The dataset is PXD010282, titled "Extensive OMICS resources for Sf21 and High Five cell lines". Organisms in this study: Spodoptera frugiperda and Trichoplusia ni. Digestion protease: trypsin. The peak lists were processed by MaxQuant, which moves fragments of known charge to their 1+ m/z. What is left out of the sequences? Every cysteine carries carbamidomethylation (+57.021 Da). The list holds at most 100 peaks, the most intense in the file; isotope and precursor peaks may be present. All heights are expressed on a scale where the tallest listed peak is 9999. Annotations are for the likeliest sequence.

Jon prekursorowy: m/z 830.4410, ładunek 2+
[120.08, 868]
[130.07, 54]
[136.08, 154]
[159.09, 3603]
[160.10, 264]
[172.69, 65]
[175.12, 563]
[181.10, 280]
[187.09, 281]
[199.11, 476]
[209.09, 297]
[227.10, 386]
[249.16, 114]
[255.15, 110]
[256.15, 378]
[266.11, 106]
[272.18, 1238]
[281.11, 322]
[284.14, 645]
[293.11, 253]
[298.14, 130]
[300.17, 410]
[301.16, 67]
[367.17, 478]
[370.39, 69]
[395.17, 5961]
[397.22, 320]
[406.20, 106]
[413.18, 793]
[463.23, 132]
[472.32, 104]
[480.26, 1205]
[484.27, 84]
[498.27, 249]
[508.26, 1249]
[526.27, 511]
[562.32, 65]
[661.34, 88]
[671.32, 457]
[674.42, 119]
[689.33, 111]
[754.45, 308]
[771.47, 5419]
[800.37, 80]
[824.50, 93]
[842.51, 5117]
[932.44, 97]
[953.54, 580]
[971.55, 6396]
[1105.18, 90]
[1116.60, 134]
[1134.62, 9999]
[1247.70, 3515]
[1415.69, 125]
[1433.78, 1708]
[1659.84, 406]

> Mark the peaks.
[(1134.62, "y10"), (971.55, "y9"), (395.17, "b3-H2O"), (771.47, "y7"), (842.51, "y8"), (159.09, "imm. W"), (1247.70, "y11"), (1433.78, "y12"), (508.26, "b4-H2O"), (272.18, "WL-CO internal"), (413.18, "b3"), (284.14, "PW internal"), (953.54, "y9-H2O"), (175.12, "y1"), (526.27, "b4"), (199.11, "a2"), (671.32, "b5-H2O"), (300.17, "WL internal"), (227.10, "b2"), (256.15, "PW-CO internal"), (397.22, "PWL internal"), (754.45, "y7-NH3"), (209.09, "b2-H2O"), (160.10, "imm. W iso1"), (293.11, "YE internal"), (498.27, "a4"), (136.08, "imm. Y"), (1116.60, "y10-H2O"), (463.23, "WLY internal"), (298.14, "EAP internal"), (674.42, "y6"), (689.33, "b5"), (406.20, "LYE internal"), (472.32, "y4"), (824.50, "y8-H2O"), (484.27, "PTTAL internal"), (800.37, "b6-H2O")]

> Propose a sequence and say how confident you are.
EPWLYEAPTTALLR (prob. 99%)